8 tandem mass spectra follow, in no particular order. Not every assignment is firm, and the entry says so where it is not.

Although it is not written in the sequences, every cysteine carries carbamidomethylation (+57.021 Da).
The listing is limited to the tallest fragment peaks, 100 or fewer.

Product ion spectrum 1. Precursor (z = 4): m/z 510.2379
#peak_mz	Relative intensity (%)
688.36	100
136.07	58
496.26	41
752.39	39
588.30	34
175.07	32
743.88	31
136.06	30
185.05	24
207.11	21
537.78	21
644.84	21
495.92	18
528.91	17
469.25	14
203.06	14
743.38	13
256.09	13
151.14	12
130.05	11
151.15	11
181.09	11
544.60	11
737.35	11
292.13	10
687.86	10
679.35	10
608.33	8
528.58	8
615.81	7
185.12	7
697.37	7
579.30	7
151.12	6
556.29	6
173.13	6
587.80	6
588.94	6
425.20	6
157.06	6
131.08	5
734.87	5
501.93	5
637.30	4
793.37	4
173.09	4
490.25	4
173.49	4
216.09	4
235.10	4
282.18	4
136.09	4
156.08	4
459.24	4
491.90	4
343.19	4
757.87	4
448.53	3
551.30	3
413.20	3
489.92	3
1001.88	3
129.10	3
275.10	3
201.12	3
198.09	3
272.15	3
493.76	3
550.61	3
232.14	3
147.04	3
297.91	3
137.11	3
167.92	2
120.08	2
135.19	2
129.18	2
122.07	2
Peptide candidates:
  DSAYQSITHYR(+10)PVS(ph)ASR(+10), good, 95%
Fragment annotation: y12-H3PO4^2 688.36, Y immonium 136.07, y13-H3PO4^2 752.39, y10-H3PO4^2 588.30, a2 175.07, b2-H2O 185.05, internal AY-CO 207.11, y9-H3PO4^2 537.78, y11-H3PO4^2 644.84, y8-H3PO4^2 469.25, b2 203.06, b3-H2O 256.09, y12^2 737.35, internal YQ 292.13, y6-H3PO4 608.33, y1 185.12, internal SI-CO 173.13, y14^3 588.94, y10^3 425.20, y10^2 637.30, internal AY 235.10, y12^3 491.90, y3 343.19, internal SI 201.12, y2 272.15

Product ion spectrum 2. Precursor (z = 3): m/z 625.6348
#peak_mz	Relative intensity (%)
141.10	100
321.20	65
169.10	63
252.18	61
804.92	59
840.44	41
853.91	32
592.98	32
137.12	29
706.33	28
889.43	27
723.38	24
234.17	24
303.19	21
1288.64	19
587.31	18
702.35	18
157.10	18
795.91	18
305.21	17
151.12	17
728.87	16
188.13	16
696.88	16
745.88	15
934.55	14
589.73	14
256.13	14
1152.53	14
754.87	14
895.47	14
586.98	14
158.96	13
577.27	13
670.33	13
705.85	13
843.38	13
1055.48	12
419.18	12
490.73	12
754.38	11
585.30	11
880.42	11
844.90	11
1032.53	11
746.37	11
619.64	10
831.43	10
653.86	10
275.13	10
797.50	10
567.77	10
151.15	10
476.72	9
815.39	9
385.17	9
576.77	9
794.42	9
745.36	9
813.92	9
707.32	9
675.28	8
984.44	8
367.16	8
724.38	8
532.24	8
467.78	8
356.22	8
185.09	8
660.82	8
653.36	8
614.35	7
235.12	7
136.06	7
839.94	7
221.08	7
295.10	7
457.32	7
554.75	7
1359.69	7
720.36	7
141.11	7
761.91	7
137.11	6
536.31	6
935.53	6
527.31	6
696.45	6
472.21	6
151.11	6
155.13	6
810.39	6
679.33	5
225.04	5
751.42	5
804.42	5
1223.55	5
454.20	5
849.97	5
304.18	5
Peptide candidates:
  PASESPHHHTAPAK(+8)S(ph)PK(+8), firm, 99%
Fragment annotation: a2 141.10, y3-H3PO4 321.20, b2 169.10, y2 252.18, y15-H3PO4^2 804.92, y16-H3PO4^2 840.44, y15^2 853.91, prec-H3PO4^3 592.98, y1-H2O 137.12, y16^2 889.43, y6 723.38, y2-H2O 234.17, y11-H2O 1288.64, y12^2 702.35, internal SP-CO 157.10, internal PAK(+8) 305.21, b14^2 728.87, y13-H3PO4^2 696.88, y13^2 745.88, y9-H3PO4 934.55, b3 256.13, b11 1152.53, y8 895.47, b8 843.38, y3 419.18, b9^2 490.73, y10^2 585.30, y16-H2O^2 880.42, y15-H2O^2 844.90, y9 1032.53, y13^2+i 746.37, prec-H2O^3 619.64, y12-H3PO4^2+i 653.86, internal HH 275.13, y8-H3PO4 797.50, b11-H2O^2 567.77, a8 815.39, b4 385.17, b11^2 576.77, y7 794.42, b4-H2O 367.16, y6+i 724.38, b10-H2O^2 532.24, y9-H3PO4^2 467.78, internal SP 185.09, b13^2 660.82, y12-H3PO4^2 653.36, internal PH 235.12, y4-H3PO4 457.32, b14-NH3^2 720.36, y10-H3PO4^2 536.31, y7-H3PO4 696.45, b5 472.21, y1 155.13, y14^2 810.39, b5-H2O 454.20

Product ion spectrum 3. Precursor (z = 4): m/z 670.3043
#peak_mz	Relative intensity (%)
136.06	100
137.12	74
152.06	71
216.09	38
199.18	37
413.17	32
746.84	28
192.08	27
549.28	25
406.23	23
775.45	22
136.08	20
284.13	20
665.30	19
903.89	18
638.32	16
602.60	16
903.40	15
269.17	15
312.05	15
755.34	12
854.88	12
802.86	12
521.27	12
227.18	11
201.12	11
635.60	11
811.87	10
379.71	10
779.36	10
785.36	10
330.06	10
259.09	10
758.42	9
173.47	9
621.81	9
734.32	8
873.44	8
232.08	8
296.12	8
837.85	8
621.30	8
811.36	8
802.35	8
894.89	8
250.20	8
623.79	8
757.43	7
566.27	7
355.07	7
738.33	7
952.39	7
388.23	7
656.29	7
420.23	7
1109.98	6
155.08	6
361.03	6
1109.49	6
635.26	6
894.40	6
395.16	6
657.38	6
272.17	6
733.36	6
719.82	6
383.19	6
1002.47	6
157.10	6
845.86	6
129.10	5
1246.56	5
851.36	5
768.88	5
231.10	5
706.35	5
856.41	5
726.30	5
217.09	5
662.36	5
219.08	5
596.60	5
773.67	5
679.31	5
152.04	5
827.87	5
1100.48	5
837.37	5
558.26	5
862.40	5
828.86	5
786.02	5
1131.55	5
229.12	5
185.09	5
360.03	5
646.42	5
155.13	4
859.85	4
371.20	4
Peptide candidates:
  LLK(+8)PGEEPSEYT(ph)DEEDTK(+8)DHNK(+8), firm, 98%
Fragment annotation: y1-H2O 137.12, a2 199.18, internal PGEE 413.17, y12-H3PO4^2 746.84, y3 406.23, b7 775.45, Y immonium 136.08, internal PGE 284.13, y11-H3PO4^2 665.30, b15^2+i 903.89, b15^2 903.40, y2 269.17, y14-H3PO4^2 854.88, y4 521.27, b2 227.18, y15^3+i 635.60, y13-H3PO4^2+i 811.87, y6^2 379.71, y6 758.42, y7 873.44, y13-H3PO4^2 811.36, b15-NH3^2 894.89, y10^2 623.79, b7-H2O 757.43, y9^2 566.27, y15^2 952.39, b7^2 388.23, internal K(+8)PGE 420.23, y18^2 1109.98, y19-H3PO4^2 1109.49, y15^3 635.26, b15-H2O^2 894.40, y5 657.38, y8 1002.47, y10 1246.56, y13-H2O^2 851.36, y7-NH3 856.41, y9 1131.55, b6 646.42, y1 155.13, y6-NH3^2 371.20

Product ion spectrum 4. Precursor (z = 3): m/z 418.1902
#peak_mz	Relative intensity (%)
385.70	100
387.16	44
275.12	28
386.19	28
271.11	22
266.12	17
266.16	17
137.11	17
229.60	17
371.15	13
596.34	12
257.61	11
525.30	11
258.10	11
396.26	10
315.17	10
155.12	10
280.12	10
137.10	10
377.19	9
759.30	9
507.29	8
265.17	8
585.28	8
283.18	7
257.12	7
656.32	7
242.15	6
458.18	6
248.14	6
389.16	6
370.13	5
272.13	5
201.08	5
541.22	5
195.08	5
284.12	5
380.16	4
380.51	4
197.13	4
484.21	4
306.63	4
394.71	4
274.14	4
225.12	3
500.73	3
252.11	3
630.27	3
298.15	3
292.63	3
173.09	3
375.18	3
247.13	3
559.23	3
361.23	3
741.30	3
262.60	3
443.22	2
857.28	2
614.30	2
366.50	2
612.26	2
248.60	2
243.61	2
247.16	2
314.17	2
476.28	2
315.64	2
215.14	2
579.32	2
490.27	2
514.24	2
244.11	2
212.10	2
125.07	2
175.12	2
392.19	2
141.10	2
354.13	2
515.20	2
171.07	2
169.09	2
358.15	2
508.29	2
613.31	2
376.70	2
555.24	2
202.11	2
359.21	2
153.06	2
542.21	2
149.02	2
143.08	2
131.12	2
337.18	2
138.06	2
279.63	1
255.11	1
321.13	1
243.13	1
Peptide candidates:
  HHNS(ph)TAELQK(+8), firm, 98%
Fragment annotation: b2 275.12, y2-NH3 266.16, y1-H2O 137.11, b4-H3PO4^2 229.60, b3-H2O 371.15, y5 596.34, y4 525.30, y3 396.26, y1 155.12, b5-H3PO4^2 280.12, b7-H3PO4 759.30, y4-H2O 507.29, y2-H2O 265.17, y2 283.18, b4-H3PO4 458.18, b3 389.16, b3^2 195.08, b7-H3PO4^2 380.16, b9-H3PO4^2 500.73, b6-H3PO4 630.27, a2 247.13, b5-H3PO4 559.23, b7 857.28, internal AEL 314.17, b6-H3PO4^2 315.64, y5-NH3 579.32, b2^2 138.06

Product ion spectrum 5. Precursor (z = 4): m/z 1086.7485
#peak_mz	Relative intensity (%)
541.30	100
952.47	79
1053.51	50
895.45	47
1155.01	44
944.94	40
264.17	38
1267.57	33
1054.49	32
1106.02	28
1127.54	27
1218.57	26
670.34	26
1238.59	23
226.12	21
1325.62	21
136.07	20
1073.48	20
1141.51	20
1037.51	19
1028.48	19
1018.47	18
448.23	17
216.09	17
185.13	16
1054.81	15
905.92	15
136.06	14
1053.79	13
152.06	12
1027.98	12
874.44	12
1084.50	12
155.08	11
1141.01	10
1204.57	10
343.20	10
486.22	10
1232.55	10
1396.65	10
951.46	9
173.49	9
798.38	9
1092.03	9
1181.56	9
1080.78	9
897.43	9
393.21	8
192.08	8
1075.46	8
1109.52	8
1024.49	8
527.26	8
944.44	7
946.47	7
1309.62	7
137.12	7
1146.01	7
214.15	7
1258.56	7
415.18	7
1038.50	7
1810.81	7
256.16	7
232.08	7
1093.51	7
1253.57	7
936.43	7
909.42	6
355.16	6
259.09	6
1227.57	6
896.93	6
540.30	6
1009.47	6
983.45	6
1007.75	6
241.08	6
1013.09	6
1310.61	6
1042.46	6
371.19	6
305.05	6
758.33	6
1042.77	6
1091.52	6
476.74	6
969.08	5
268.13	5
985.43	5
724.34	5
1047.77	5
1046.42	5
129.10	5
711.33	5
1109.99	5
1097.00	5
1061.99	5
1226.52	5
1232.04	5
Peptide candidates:
  R(+10)PEGPGAQAPSS(ph)PR(+10)VTEAPCYPGAPSTEASGQTGPQEPTSAR(+10), fair, 80%
  R(+10)PEGPGAQAPS(ph)SPR(+10)VTEAPCYPGAPSTEASGQTGPQEPTSAR(+10), speculative, 15%
The doubt is over which residue is modified.
Fragment annotation under the best match: y5 541.30, y9 952.47, y10 1053.51, y8 895.45, b21^2 1155.01, b18^2 944.94, b2 264.17, b24^2 1267.57, b21-H3PO4^2 1106.02, b12-H3PO4 1127.54, b24-H3PO4^2 1218.57, y6 670.34, y12 1238.59, internal PQ 226.12, y13 1325.62, Y immonium 136.07, b20^2 1073.48, y21^2 1018.47, y8^2 448.23, y1 185.13, y18^2 905.92, b9 874.44, internal GP 155.08, y3 343.20, internal PSTEA 486.22, b23^2+i 1232.55, y14 1396.65, y7 798.38, y11 1181.56, b3 393.21, b20-H3PO4^2 1024.49, y10^2 527.26, b21-H2O^2 1146.01, b24-H2O^2 1258.56, internal PSTE 415.18, y2 256.16, b18-NH3^2 936.43, b17^2 909.42, internal PQE 355.16, y21-H2O^2 1009.47, b28^3 983.45, b26-H3PO4^2 1310.61, y9^2 476.74, b23^2 1232.04

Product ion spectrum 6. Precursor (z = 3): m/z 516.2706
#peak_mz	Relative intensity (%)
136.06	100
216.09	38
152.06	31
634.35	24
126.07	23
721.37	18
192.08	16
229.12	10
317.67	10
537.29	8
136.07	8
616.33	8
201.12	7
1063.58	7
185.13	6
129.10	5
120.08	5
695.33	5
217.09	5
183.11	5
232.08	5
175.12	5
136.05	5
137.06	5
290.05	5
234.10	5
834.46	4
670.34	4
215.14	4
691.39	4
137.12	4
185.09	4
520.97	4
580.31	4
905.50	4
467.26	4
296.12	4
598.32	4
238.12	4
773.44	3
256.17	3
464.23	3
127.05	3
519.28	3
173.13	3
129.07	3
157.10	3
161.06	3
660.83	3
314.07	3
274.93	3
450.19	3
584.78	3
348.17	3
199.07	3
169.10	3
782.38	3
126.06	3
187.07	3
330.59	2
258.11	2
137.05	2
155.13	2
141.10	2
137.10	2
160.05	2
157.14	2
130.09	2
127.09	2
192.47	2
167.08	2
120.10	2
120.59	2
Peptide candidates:
  LDSPAGTALSPSGHTK(+8), firm, 99%
Fragment annotation: y6 634.35, y7 721.37, b2 229.12, y6^2 317.67, y5 537.29, y13^2 616.33, a2 201.12, b8-H2O 695.33, y8 834.46, y1-H2O 137.12, y9 905.50, y5-H2O 519.28, y1 155.13

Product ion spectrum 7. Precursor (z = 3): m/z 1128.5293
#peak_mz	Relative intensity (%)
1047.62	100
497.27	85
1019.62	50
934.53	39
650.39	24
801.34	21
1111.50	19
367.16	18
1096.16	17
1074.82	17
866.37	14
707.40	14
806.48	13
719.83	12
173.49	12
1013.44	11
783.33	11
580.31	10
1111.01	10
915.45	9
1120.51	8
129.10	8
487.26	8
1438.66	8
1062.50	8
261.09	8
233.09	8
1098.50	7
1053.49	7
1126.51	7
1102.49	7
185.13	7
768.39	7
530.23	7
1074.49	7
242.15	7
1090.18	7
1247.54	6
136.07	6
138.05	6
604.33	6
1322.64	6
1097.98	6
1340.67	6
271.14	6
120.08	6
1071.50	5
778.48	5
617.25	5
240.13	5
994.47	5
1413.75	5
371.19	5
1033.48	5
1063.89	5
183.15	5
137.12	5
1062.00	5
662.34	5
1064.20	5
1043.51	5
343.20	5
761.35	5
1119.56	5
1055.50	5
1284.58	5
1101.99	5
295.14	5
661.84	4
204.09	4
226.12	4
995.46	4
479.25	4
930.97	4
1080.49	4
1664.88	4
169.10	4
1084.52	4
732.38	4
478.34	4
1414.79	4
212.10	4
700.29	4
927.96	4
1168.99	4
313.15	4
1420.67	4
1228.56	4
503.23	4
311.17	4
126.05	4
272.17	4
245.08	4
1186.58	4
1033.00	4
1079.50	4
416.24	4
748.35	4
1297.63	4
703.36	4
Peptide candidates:
  R(+10)VVLGDGVQLPPGDYSTT(ph)PGGTLFSTT(ph)PGGTR(+10), tentative, 60%
  R(+10)VVLGDGVQLPPGDYS(ph)TTPGGTLFSTT(ph)PGGTR(+10), speculative, 15%
  R(+10)VVLGDGVQLPPGDYSTT(ph)PGGTLFS(ph)TTPGGTR(+10), speculative, 5%
The doubt is over which residue is modified.
Fragment annotation under the best match: b10 1047.62, y5 497.27, a10 1019.62, b9 934.53, b6 650.39, y15-H2O^2 801.34, internal PPGD 367.16, y8 866.37, b7 707.40, b8 806.48, y14^2 719.83, y9 1013.44, y6-H3PO4 580.31, y9-H3PO4 915.45, y14 1438.66, y10 1126.51, y1 185.13, y8-H3PO4 768.39, internal PPGDY 530.23, internal QL 242.15, Y immonium 136.07, y14-H3PO4 1340.67, F immonium 120.08, a8 778.48, internal PPGDYS 617.25, y5-H2O^2 240.13, b14 1413.75, y3 343.20, y12 1284.58, y5-H2O 479.25, b4 478.34, internal PGG 212.10, y22^2 1168.99, internal PGGT 313.15

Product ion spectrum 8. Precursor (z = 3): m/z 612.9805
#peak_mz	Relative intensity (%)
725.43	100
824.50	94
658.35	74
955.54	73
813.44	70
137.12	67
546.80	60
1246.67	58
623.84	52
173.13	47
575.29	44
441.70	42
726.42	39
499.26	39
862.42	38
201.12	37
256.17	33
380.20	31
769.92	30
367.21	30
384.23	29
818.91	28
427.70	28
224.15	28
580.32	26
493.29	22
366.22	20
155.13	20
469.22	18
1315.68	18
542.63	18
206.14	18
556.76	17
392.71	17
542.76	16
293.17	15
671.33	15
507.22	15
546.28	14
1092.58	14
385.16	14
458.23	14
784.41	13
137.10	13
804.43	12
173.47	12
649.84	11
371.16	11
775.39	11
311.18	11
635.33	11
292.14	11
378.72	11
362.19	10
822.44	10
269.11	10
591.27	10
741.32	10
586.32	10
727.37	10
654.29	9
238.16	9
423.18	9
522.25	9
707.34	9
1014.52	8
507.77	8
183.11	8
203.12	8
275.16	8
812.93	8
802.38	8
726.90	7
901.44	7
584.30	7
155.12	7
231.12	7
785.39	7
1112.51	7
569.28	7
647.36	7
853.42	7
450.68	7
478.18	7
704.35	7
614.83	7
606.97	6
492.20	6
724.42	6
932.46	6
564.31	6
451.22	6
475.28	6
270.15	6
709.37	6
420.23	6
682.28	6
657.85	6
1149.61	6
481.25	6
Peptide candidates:
  ISSK(+8)S(ph)PGHMVILDQTK(+8), firm, 99%
Fragment annotation: y6 725.43, y7 824.50, y12-H3PO4^2 658.35, y8 955.54, y15-H3PO4^2 813.44, y1-H2O 137.12, y9^2 546.80, y11 1246.67, y11^2 623.84, a2 173.13, y15^3 575.29, b8^2 441.70, y6+i 726.42, y4 499.26, y15^2 862.42, b2 201.12, y2 256.17, y14-H3PO4^2 769.92, y3-NH3 367.21, y3 384.23, y14^2 818.91, internal SK(+8) 224.15, prec-H3PO4^3 580.32, b5-H3PO4 493.29, y3-H2O 366.22, y1 155.13, y12-H3PO4 1315.68, internal SK(+8)-H2O 206.14, b10^2 556.76, b8-H3PO4^2 392.71, internal SSK(+8)-H2O 293.17, b9^2 507.22, y14^3 546.28, b9-H3PO4^2 458.23, b8-H3PO4 784.41, y13^2 775.39, internal SSK(+8) 311.18, internal PGHMVI 635.33, internal PGH 292.14, internal HM 269.11, y2-H2O 238.16, internal PGHM 423.18, internal PGHMV 522.25, y12^2 707.34, b10-H3PO4 1014.52, b10-H3PO4^2 507.77, b2-H2O 183.11, internal MV-CO 203.12, internal MV 231.12, b10 1112.51, b7-H3PO4 647.36, y15-H2O^2 853.42, internal SSK(+8)S(ph) 478.18, y11-H2O^2 614.83, prec-H2O^3 606.97, b11-H3PO4^2 564.31, b3-H2O 270.15, y10 1149.61, y4-H2O 481.25

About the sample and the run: Material from Homo sapiens was analysed. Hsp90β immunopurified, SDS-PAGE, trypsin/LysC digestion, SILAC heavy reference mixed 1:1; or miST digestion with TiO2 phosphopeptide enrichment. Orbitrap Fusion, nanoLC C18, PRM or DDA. Instrument used: Orbitrap Fusion.